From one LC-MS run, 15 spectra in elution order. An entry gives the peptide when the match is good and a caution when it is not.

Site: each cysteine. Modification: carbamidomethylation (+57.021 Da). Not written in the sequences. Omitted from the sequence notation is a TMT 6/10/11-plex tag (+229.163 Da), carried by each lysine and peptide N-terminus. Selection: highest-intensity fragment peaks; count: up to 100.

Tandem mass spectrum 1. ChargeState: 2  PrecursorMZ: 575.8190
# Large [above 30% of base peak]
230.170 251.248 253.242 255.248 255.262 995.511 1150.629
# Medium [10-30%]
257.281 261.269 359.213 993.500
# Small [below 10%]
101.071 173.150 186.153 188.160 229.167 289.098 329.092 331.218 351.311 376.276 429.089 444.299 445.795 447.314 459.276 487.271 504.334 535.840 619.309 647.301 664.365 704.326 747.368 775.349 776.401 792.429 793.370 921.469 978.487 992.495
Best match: AADCAGK
Assignment confidence: 80%
Lower-ranked matches: AADCGAK [10%]
The order of two neighbouring residues is in doubt.
Ion assignments for the leading candidate:
376.28	y1 +K
504.33	y3 +AG
664.37	y4 +C
487.27	b3 +AAD
647.30	b4 +C
459.28	a3
619.31	a4
1150.63	precursor
230.17	intact tag

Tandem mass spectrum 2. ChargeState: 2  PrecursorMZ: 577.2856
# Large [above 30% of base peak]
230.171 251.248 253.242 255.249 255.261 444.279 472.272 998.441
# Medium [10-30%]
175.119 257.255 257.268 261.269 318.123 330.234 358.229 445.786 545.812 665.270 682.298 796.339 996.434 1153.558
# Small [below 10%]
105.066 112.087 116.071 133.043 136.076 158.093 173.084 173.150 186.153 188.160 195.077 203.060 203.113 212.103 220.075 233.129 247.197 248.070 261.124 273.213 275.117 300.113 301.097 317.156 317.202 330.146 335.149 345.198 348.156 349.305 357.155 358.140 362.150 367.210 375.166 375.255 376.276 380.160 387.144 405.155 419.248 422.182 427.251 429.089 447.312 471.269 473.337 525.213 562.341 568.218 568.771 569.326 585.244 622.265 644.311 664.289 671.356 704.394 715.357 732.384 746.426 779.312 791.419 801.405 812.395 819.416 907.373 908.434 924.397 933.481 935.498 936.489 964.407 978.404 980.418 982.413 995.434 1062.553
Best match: QNPYSCR
Assignment confidence: 99%
Formula: C45[13C]4H77N14[15N]O15S | Calculated mass: 1152.5549 Da | Source protein: N-acetyltaurine hydrolase (A0A3Q2EGX4) | Organism: Cyprinodon variegatus
Ion assignments:
175.12	y1 +R
335.15	y2 +C
422.18	y3 +S
585.24	y4 +Y
682.30	y5 +P
796.34	y6 +N
358.23	b1 +Q
472.27	b2 +N
569.33	b3 +P
732.38	b4 +Y
819.42	b5 +S
158.09	y1-NH3
318.12	y2-NH3
405.16	y3-NH3
568.22	y4-NH3
664.29	y5-H2O
665.27	y5-NH3
779.31	y6-NH3
715.36	b4-NH3
801.41	b5-H2O
330.23	a1
444.28	a2
704.39	a4
568.77	precursor-NH3++
1153.56	precursor
330.15	internal PYS-H2O
348.16	internal PYS
375.17	internal NPY
112.09	imm R-NH3
133.04	imm C(cam)
136.08	imm Y
230.17	intact tag

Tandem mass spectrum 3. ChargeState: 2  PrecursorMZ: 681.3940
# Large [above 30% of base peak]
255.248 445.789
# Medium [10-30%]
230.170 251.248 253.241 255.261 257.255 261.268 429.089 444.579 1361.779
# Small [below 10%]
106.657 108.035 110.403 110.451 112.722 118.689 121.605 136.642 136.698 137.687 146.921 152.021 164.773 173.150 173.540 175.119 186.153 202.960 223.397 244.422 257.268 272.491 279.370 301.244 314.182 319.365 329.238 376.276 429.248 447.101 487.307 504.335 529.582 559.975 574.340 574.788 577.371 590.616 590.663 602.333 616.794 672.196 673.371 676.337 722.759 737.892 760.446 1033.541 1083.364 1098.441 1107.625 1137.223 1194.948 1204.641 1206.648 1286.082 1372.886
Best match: VGSEAGQQK
Assignment confidence: 90%
Formula: C52[13C]8H102N14[15N]2O19 | Calculated mass: 1360.7716 Da | Source protein: Calponin-homology (CH) domain-containing protein (A0A3Q2E459) | Organism: Cyprinodon variegatus
Ion assignments:
376.28	y1 +K
504.34	y2 +Q
760.45	y5 +AGQ
1033.54	y8 +GSE
329.24	b1 +V
602.33	b4 +GSE
673.37	b5 +A
487.31	y2-NH3
301.24	a1
574.34	a4
1361.78	precursor
230.17	intact tag

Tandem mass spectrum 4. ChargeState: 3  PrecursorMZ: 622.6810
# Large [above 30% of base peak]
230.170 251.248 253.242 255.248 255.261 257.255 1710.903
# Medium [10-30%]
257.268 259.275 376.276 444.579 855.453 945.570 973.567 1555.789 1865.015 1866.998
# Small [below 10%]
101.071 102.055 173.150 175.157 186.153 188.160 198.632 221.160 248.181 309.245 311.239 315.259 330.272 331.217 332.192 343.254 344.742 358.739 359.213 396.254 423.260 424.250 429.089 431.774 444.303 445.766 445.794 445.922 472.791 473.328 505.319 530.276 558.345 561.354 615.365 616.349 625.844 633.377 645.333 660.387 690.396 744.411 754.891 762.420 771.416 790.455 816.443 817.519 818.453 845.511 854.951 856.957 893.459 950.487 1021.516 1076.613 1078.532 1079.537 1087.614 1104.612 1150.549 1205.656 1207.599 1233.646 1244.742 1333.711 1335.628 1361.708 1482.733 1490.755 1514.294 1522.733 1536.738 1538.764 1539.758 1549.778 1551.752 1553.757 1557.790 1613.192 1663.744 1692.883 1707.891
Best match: EKEQMEQEK
Assignment confidence: 90%
Formula: C71[13C]12H139N16[15N]3O26S | Calculated mass: 1865.0173 Da | Source protein: Ezrin b (A0A3Q2DNY9) | Organism: Cyprinodon variegatus
Ion assignments:
376.28	y1 +K
505.32	y2 +E
633.38	y3 +Q
762.42	y4 +E
893.46	y5 +M
1021.52	y6 +Q
359.21	b1 +E
358.74	b2++ +K
845.51	b3 +E
423.26	b3++
973.57	b4 +Q
1104.61	b5 +M
1233.65	b6 +E
1361.71	b7 +Q
1490.76	b8 +E
615.37	y3-H2O
616.35	y3-NH3
744.41	y4-H2O
331.22	a1
817.52	a3
945.57	a4
1076.61	a5
1205.66	a6
1333.71	a7
101.07	imm Q
102.06	imm E
230.17	intact tag

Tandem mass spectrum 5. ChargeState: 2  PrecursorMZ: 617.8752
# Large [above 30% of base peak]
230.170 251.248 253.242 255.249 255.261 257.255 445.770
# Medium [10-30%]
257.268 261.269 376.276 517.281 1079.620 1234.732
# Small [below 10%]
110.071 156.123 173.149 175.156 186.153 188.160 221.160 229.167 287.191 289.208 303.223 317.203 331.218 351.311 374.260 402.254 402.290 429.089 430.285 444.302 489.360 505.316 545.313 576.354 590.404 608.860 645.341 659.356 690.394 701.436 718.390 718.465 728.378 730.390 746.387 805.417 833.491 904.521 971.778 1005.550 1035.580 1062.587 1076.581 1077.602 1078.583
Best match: TADQTIK
Assignment confidence: 90%
Formula: C48[13C]8H97N11[15N]2O17 | Calculated mass: 1233.7334 Da | Source protein: Sepiapterin reductase (A0A3Q2CKN0) | Organism: Cyprinodon variegatus
Ion assignments:
376.28	y1 +K
489.36	y2 +I
590.40	y3 +T
718.47	y4 +Q
833.49	y5 +D
904.52	y6 +A
331.22	b1 +T
402.25	b2 +A
517.28	b3 +D
645.34	b4 +Q
746.39	b5 +T
701.44	y4-NH3
728.38	b5-H2O
303.22	a1
374.26	a2
718.39	a5
1234.73	precursor
230.17	intact tag

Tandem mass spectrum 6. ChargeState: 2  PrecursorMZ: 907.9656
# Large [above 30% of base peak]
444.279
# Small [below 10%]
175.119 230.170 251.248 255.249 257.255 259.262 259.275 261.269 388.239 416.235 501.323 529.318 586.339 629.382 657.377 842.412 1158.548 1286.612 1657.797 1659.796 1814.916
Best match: GEIGAAGSTGPSGPQGSR
Assignment confidence: 90%
Formula: C71[13C]4H124N23[15N]O28 | Calculated mass: 1813.9121 Da | Source protein: Collagen, type I, alpha 2 (A0A3Q2FX51) | Organism: Cyprinodon variegatus
Ion assignments:
175.12	y1 +R
842.41	y9
1158.55	y13
1286.61	y15 +GA
416.24	b2 +GE
529.32	b3 +I
586.34	b4 +G
657.38	b5 +A
388.24	a2
501.32	a3
629.38	a5
1814.92	precursor
230.17	intact tag

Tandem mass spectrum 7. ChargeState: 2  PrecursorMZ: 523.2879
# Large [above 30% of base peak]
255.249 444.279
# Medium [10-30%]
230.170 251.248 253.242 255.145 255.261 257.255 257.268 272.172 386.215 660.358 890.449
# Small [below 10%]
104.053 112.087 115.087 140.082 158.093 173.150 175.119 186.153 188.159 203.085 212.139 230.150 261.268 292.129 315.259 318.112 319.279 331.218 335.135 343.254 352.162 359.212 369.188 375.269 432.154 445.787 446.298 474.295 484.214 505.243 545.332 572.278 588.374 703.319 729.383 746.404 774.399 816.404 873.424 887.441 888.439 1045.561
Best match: IMADNPR
Assignment confidence: 99%
Formula: C41[13C]4H77N12[15N]O13S | Calculated mass: 1044.5589 Da | Source protein: Enoyl-CoA delta isomerase 1, mitochondrial (A0A3Q2DX51) | Organism: Cyprinodon variegatus
Ion assignments:
175.12	y1 +R
272.17	y2 +P
386.22	y3 +N
572.28	y5 +AD
703.32	y6 +M
352.16	y6++
343.25	b1 +I
474.30	b2 +M
545.33	b3 +A
660.36	b4 +D
774.40	b5 +N
158.09	y1-NH3
255.15	y2-NH3
369.19	y3-NH3
484.21	y4-NH3
315.26	a1
446.30	a2
746.40	a5
1045.56	precursor
318.11	internal MAD
432.15	internal MADN
104.05	imm M
112.09	imm R-NH3
230.17	intact tag

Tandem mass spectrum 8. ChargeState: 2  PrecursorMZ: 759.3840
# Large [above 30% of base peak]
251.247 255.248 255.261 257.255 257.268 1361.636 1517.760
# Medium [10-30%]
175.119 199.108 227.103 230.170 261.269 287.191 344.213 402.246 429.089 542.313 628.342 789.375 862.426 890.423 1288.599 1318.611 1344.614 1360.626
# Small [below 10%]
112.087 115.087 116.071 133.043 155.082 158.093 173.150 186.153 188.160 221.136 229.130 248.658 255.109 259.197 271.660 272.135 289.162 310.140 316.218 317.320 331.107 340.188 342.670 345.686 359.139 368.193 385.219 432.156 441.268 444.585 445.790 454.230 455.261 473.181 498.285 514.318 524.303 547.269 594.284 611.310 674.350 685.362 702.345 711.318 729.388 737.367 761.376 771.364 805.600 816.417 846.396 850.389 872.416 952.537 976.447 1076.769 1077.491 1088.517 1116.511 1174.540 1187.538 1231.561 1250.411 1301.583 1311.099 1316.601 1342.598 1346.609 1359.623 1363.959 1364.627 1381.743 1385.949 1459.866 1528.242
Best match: GGPTCSTPELNR
Assignment confidence: 99%
Formula: C59[13C]4H105N18[15N]O22S | Calculated mass: 1516.7507 Da | Source protein: Dihydroxyacetone phosphate acyltransferase-like (A0A3Q2EI18) | Organism: Cyprinodon variegatus
Ion assignments:
175.12	y1 +R
289.16	y2 +N
402.25	y3 +L
628.34	y5 +PE
729.39	y6 +T
816.42	y7 +S
976.45	y8 +C
1077.49	y9 +T
1174.54	y10 +P
1231.56	y11 +G
287.19	b1 +G
344.21	b2 +G
441.27	b3 +P
542.31	b4 +T
702.35	b5 +C
789.38	b6 +S
890.42	b7 +T
1116.51	b9 +PE
158.09	y1-NH3
272.14	y2-NH3
385.22	y3-NH3
611.31	y5-NH3
524.30	b4-H2O
771.36	b6-H2O
872.42	b7-H2O
259.20	a1
316.22	a2
514.32	a4
674.35	a5
761.38	a6
862.43	a7
1088.52	a9
1517.76	precursor
340.19	internal PEL
359.14	internal PTC
454.23	internal PELN
112.09	imm R-NH3
133.04	imm C(cam)
230.17	intact tag

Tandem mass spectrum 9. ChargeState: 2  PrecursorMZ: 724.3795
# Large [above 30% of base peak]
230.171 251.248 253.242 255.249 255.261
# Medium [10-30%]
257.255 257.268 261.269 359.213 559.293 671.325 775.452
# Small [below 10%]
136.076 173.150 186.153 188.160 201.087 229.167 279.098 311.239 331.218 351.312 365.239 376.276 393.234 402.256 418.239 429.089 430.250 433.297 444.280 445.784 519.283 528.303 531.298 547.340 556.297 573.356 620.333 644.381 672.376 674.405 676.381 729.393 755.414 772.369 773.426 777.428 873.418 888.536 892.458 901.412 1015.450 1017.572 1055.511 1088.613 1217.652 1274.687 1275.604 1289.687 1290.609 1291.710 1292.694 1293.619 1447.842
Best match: YYDTENGK
Assignment confidence: 90%
Formula: C59[13C]8H100N12[15N]2O21 | Calculated mass: 1446.7397 Da
Ion assignments:
376.28	y1 +K
433.30	y2 +G
547.34	y3 +N
676.38	y4 +E
777.43	y5 +T
892.46	y6 +D
1055.51	y7 +Y
393.23	b1 +Y
556.30	b2 +Y
671.33	b3 +D
772.37	b4 +T
901.41	b5 +E
1015.45	b6 +N
365.24	a1
528.30	a2
873.42	a5
136.08	imm Y
230.17	intact tag

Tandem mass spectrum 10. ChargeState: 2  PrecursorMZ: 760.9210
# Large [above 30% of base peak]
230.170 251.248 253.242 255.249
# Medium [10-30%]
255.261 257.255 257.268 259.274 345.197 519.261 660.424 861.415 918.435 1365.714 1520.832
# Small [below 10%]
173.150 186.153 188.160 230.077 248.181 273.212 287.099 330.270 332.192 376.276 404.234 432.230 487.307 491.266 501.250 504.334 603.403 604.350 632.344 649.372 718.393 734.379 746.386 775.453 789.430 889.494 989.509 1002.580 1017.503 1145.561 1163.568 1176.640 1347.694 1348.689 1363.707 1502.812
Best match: DSSLNDGVQK
Assignment confidence: 99%
Formula: C58[13C]8H111N15[15N]2O23 | Calculated mass: 1519.8248 Da | Source protein: Complement C3-like (A0A3Q2EAS2) | Organism: Cyprinodon variegatus
Ion assignments:
376.28	y1 +K
504.33	y2 +Q
603.40	y3 +V
660.42	y4 +G
775.45	y5 +D
889.49	y6 +N
1002.58	y7 +L
1176.64	y9 +SS
345.20	b1 +D
432.23	b2 +S
519.26	b3 +S
632.34	b4 +L
746.39	b5 +N
861.42	b6 +D
918.44	b7 +G
1017.50	b8 +V
1145.56	b9 +Q
487.31	y2-NH3
501.25	b3-H2O
404.23	a2
491.27	a3
604.35	a4
718.39	a5
989.51	a8
1520.83	precursor
287.10	internal NDG
230.17	intact tag

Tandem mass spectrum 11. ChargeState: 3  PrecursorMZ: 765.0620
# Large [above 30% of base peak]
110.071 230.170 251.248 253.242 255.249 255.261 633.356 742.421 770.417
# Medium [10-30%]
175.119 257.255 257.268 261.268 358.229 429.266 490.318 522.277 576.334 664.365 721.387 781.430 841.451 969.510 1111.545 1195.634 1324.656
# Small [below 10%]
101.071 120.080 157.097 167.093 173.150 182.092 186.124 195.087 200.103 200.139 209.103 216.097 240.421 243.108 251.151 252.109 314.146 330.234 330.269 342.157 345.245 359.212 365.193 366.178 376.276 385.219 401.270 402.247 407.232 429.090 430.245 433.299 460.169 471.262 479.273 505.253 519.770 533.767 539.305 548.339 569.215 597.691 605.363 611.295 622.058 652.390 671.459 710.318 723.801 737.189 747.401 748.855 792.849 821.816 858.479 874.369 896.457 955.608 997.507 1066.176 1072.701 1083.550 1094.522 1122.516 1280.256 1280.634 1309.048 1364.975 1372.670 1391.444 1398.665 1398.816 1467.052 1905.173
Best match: QAFGHAQNVNTDEIHNLR
Assignment confidence: 99%
Formula: C95[13C]4H154N31[15N]O31 | Calculated mass: 2292.1562 Da | Source protein: Apolipoprotein A-Ib (A0A3Q2D4Y7) | Organism: Cyprinodon variegatus
Ion assignments:
175.12	y1 +R
402.25	y3 +NL
539.31	y4 +H
652.39	y5 +I
781.43	y6 +E
896.46	y7 +D
997.51	y8 +T
1111.55	y9 +N
1324.66	y11 +NV
358.23	b1 +Q
429.27	b2 +A
576.33	b3 +F
633.36	b4 +G
770.42	b5 +H
841.45	b6 +A
969.51	b7 +Q
1083.55	b8 +N
385.22	y3-NH3
522.28	y4-NH3
1094.52	y9-NH3
533.77	b8-NH3++
330.23	a1
401.27	a2
548.34	a3
605.36	a4
742.42	a5
167.09	internal GH-CO
195.09	internal GH
200.10	internal AQ
209.10	internal HA
216.10	internal NT
243.11	internal QN
251.15	internal IH
252.11	internal HN
314.15	internal AQN
342.16	internal FGH
365.19	internal IHN
460.17	internal NTDE
101.07	imm Q
110.07	imm H
120.08	imm F
230.17	intact tag

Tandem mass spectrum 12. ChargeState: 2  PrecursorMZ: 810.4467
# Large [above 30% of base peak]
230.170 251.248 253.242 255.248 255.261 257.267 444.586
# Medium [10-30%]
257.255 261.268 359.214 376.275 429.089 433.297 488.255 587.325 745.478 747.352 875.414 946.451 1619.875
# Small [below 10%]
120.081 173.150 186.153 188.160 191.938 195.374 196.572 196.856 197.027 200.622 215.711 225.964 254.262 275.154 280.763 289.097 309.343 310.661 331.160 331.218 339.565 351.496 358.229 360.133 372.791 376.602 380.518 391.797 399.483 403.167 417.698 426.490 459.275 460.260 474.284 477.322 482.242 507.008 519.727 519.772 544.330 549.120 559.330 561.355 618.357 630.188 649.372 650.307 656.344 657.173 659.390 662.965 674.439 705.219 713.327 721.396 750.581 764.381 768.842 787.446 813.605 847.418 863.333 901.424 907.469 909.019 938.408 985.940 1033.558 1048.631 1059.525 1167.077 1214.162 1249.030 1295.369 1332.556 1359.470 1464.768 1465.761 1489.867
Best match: EEVCQALQGK
Assignment confidence: 99%
Formula: C63[13C]8H120N16[15N]2O22S | Calculated mass: 1618.8754 Da | Source protein: aromatase (A0A3Q2D765) | Organism: Cyprinodon variegatus
Ion assignments:
376.28	y1 +K
433.30	y2 +G
561.36	y3 +Q
674.44	y4 +L
745.48	y5 +A
1033.56	y7 +CQ
359.21	b1 +E
488.26	b2 +E
587.33	b3 +V
747.35	b4 +C
875.41	b5 +Q
946.45	b6 +A
1059.53	b7 +L
544.33	y3-NH3
331.22	a1
460.26	a2
559.33	a3
847.42	a5
1619.88	precursor
360.13	internal CQA
230.17	intact tag

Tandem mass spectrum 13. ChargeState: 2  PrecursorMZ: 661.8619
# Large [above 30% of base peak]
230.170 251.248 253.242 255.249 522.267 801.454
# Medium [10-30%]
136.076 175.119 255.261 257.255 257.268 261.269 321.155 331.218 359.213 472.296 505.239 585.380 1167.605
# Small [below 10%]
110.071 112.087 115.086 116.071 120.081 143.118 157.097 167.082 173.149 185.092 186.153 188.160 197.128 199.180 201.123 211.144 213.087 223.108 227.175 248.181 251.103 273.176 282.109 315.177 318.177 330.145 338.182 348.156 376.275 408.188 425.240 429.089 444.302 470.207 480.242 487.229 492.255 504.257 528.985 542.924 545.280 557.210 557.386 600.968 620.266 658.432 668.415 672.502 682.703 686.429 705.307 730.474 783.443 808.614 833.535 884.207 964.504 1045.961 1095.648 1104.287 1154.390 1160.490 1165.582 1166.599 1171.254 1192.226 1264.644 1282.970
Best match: ELLTDPSYR
Assignment confidence: 99%
Formula: C56[13C]4H96N13[15N]O19 | Calculated mass: 1321.7081 Da | Source protein: Stress-induced-phosphoprotein 1 (A0A3Q2DAR3) | Organism: Cyprinodon variegatus
Ion assignments:
175.12	y1 +R
338.18	y2 +Y
522.27	y4 +PS
964.50	y8
359.21	b1 +E
472.30	b2 +L
585.38	b3 +L
686.43	b4 +T
801.45	b5 +D
321.16	y2-NH3
408.19	y3-NH3
504.26	y4-H2O
505.24	y4-NH3
620.27	y5-NH3
668.42	b4-H2O
783.44	b5-H2O
331.22	a1
444.30	a2
557.39	a3
658.43	a4
157.10	internal PS-CO
167.08	internal PS-H2O
185.09	internal PS
199.18	internal LL-CO
213.09	internal DP
223.11	internal SY-CO
227.18	internal LL
251.10	internal SY
330.15	internal PSY-H2O
348.16	internal PSY
112.09	imm R-NH3
136.08	imm Y
230.17	intact tag

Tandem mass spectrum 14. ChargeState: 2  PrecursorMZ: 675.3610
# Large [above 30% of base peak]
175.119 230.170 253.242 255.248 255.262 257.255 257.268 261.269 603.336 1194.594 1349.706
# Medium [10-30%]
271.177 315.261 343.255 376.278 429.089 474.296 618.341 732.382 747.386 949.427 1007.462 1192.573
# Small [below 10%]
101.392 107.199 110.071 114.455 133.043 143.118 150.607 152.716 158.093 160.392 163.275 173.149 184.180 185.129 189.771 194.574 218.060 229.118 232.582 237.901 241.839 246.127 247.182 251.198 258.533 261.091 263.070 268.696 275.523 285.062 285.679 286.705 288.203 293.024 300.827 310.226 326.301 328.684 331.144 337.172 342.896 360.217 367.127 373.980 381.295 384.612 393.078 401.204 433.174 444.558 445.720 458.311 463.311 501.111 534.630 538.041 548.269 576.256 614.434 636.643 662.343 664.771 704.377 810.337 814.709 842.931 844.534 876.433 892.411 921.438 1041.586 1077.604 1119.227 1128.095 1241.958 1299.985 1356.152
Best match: LMEECGLLR
Assignment confidence: 99%
Formula: C54[13C]4H101N14[15N]O17S2 | Calculated mass: 1348.7046 Da | Source protein: catechol O-methyltransferase (A0A3Q2G899) | Organism: Cyprinodon variegatus
Ion assignments:
175.12	y1 +R
288.20	y2 +L
458.31	y4 +GL
618.34	y5 +C
747.39	y6 +E
876.43	y7 +E
1007.46	y8 +M
343.26	b1 +L
474.30	b2 +M
603.34	b3 +E
732.38	b4 +E
892.41	b5 +C
949.43	b6 +G
158.09	y1-NH3
271.18	y2-NH3
315.26	a1
921.44	a6
1349.71	precursor
331.14	internal CGL
133.04	imm C(cam)
230.17	intact tag

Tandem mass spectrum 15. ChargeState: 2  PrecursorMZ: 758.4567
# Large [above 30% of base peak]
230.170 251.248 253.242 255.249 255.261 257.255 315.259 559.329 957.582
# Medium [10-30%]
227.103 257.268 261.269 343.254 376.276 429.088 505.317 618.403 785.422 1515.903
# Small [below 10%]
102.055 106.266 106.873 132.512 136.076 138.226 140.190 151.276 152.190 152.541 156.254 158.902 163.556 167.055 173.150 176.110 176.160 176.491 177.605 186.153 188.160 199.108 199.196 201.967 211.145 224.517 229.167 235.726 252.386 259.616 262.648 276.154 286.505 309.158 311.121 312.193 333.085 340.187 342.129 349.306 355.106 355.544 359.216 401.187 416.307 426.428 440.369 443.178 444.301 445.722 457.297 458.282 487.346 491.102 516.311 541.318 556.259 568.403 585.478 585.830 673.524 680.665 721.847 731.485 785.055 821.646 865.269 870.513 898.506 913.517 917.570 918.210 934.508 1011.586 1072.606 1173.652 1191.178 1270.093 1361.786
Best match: ITDPEILEK
Assignment confidence: 99%
Formula: C63[13C]8H120N12[15N]2O21 | Calculated mass: 1514.8962 Da | Source protein: 5-oxoprolinase, ATP-hydrolysing (A0A3Q2DXQ3) | Organism: Cyprinodon variegatus
Ion assignments:
376.28	y1 +K
505.32	y2 +E
618.40	y3 +L
731.49	y4 +I
957.58	y6 +PE
1072.61	y7 +D
1173.65	y8 +T
343.25	b1 +I
444.30	b2 +T
559.33	b3 +D
785.42	b5 +PE
898.51	b6 +I
1011.59	b7 +L
541.32	b3-H2O
315.26	a1
416.31	a2
870.51	a6
1515.90	precursor
340.19	internal PEI
342.13	internal DPE
443.18	internal TDPE
102.06	imm E
230.17	intact tag

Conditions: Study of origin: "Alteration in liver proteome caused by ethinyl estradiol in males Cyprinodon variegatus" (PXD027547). Biological source: Cyprinodon variegatus. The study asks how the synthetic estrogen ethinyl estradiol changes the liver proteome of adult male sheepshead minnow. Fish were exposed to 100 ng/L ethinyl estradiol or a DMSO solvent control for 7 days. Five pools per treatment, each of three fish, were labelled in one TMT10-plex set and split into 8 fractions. Sample conditions: run type: fraction series; material: liver; sex: male; TMT mix: 5 ethinyl estradiol 100 ng/L pools and 5 solvent control (DMSO) pools; time: 7 days exposure. The peptides result from digestion with trypsin. The spectra were recorded on LTQ Orbitrap Elite.